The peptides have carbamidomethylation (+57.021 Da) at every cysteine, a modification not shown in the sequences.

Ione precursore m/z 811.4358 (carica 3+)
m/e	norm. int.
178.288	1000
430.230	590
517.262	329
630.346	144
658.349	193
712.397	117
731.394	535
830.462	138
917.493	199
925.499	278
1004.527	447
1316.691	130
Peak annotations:
- y4, 430.230
- y5, 517.262
- y6, 630.346
- y7, 731.394
- y8, 830.462
- y9, 917.493
- y10, 1004.527
- b9, 925.499
Peptide call: LGVENDIALLNYLSSVTLSPADK, probability 90%
Modifications: none | Calculated mass: 2431.2846 Da | Matched intensity: 65% | Cleavages seen: 8 of 22 | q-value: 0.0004 | Protein: Transcriptional regulatory protein RcsB (rcsB, P69409) | Position in protein: 193-215 | Taxon: Escherichia coli | Observed mass: 2431.286 Da

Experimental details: The material is from Escherichia coli. The study develops and validates false-discovery-rate estimation for protein-protein interactions identified by crosslinking mass spectrometry in E. coli. In this dataset, complexes affinity-purified from E. coli K12 strains with endogenously SPA-tagged RpoB, NusG or YacL were crosslinked with the photoactivatable crosslinker sulfo-SDA. Crosslinked peptides were separated by size exclusion and acquired per fraction in duplicate injections to map the binding site of YacL on RNA polymerase. Sample details: run type: fraction series; strain: K12; material: affinity pull-down eluate from cell lysate; genotype: SPA-tagged nusG; treatment: anti-FLAG pull-down, bait NusG; extract: sulfo-SDA crosslinked tryptic peptides, peptide size exclusion fraction; fraction: SEC fraction 06. Peptides were produced with trypsin as the protease. Instrument of acquisition: Orbitrap Fusion Lumos.